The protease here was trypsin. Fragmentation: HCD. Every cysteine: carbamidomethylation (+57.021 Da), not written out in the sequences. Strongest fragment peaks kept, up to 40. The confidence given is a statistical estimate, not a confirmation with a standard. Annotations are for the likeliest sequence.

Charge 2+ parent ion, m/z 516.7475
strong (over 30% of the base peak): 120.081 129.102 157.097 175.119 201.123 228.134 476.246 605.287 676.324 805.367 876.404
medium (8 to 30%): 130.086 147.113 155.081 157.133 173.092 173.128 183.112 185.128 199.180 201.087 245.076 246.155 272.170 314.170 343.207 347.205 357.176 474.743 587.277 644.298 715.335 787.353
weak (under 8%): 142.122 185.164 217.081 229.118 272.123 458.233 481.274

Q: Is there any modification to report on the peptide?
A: Yes. Present: carbamylation on the N-terminus.

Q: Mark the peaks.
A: 129.102: a(1); 155.081: int TA-18; 157.097: b(1); 173.092: int TA; 175.119: y(1); 201.087: int AE; 228.134: b(2); 246.155: y(2); 272.123: int AEA; 347.205: y(3); 357.176: b(3); 458.233: y(4)-18; 476.246: y(4); 587.277: y(5)-18; 605.287: y(5); 676.324: y(6); 805.367: y(7); 876.404: y(8)

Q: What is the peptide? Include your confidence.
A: (carb)-LAEAEETAR (firm, 99%)

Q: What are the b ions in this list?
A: b1, b2 and b3.

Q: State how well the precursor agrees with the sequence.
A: The mass error is -7.6 ppm, as the calculated m/z is 516.7515.

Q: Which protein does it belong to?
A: Cell cycle and apoptosis regulator protein 2 (CCAR2, Q8N163), residues 868 to 876.

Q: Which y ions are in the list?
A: y1, y2, y3, y4, y5, y6, y7 and y8.